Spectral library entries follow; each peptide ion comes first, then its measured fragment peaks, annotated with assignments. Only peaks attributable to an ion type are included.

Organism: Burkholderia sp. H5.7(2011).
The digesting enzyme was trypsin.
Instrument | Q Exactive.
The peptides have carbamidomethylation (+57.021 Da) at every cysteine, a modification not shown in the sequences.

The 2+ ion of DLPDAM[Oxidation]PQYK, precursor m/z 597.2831
84.04 <11> = imm. Q-NH3
84.08 <20> = imm. K-NH3
86.10 <38> = imm. L/I
101.07 <5> = imm. Q
129.10 <31> = y1-H2O
130.09 <6> = y1-NH3
136.08 <12> = imm. Y
147.11 <19> = y1
201.12 <100> = a2
229.12 <13> = b2
284.12 <14> = int(PDA)
310.18 <9> = y2
431.16 <17> = int(PDAM[Oxidation])
451.22 <32> = y8-CH4SO(2+)
483.22 <99> = y8(2+)
535.29 <54> = y4
682.32 <11> = y5
689.36 <15> = y6-CH4SO
753.36 <29> = y6
804.38 <16> = y7-CH4SO
868.39 <39> = y7
901.44 <27> = y8-CH4SO
965.44 <27> = y8
Posterior probability: 99%

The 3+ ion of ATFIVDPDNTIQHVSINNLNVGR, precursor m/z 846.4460
175.12 <6> = y1
232.14 <7> = y2
233.17 <28> = int(FI-CO)
249.12 <5> = int(TF)
261.16 <16> = int(FI)
302.15 <83> = b3-H2O
320.16 <26> = b3
327.13 <5> = int(PDN)
362.21 <4> = int(TFI)
405.25 <17> = a4
428.18 <5> = int(PDNT)
433.25 <20> = b4
445.25 <5> = y4
669.32 <4> = int(PDNTIQ)
672.38 <15> = y6
786.43 <11> = y7
839.95 <11> = y15(2+)
840.45 <17> = y15(2+) M+1
899.50 <4> = y8
937.48 <18> = y17-NH3(2+)
946.00 <62> = y17(2+)
946.49 <100> = y17(2+) M+1
986.54 <34> = y9
994.99 <7> = y18-NH3(2+)
1003.51 <24> = y18(2+)
1004.01 <35> = y18(2+) M+1
1044.52 <5> = y19-NH3(2+)
1053.04 <23> = y19(2+)
1053.54 <34> = y19(2+) M+1
1085.61 <16> = y10
1109.57 <6> = y20(2+)
1110.08 <10> = y20(2+) M+1
1222.67 <21> = y11
1224.65 <5> = y22-H2O(2+)
1333.69 <4> = y12-NH3
1350.72 <16> = y12
Posterior probability: 99%

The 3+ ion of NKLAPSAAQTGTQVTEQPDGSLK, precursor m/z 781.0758
185.13 <7> = int(LA)
212.10 <6> = int(QT-H2O)
226.12 <16> = b2-NH3
230.11 <11> = int(QT)
243.15 <22> = b2
256.13 <7> = int(APS)
260.20 <6> = y2
327.17 <10> = int(APSA)
338.22 <15> = b3-H2O
356.23 <21> = b3
357.14 <6> = int(PDGS)
377.22 <7> = b8(2+)
404.25 <31> = y4
427.27 <67> = b4
455.23 <15> = int(PSAAQ)
511.28 <6> = b11-H2O(2+)
562.30 <6> = b12-NH3(2+)
570.81 <6> = b12(2+)
598.32 <8> = y6-H2O
616.33 <100> = y6
682.39 <16> = b7
726.38 <9> = y7-H2O
727.37 <31> = y7-NH3
744.39 <19> = y7
753.42 <15> = b8
855.42 <7> = y8-H2O
873.44 <28> = y8
881.49 <12> = b9
949.48 <10> = y19-NH3(2+)
974.48 <92> = y9
982.53 <7> = b10
1073.55 <38> = y10
1140.59 <6> = b12
1141.59 <8> = b12 M+1
1184.58 <10> = y11-NH3
1185.58 <11> = y11-NH3 M+1
1201.61 <9> = y11
1202.62 <9> = y11 M+1
1268.67 <9> = b13
1359.67 <8> = y13
1360.67 <9> = y13 M+1
1460.72 <6> = y14
1461.72 <7> = y14 M+1
Posterior probability: 99%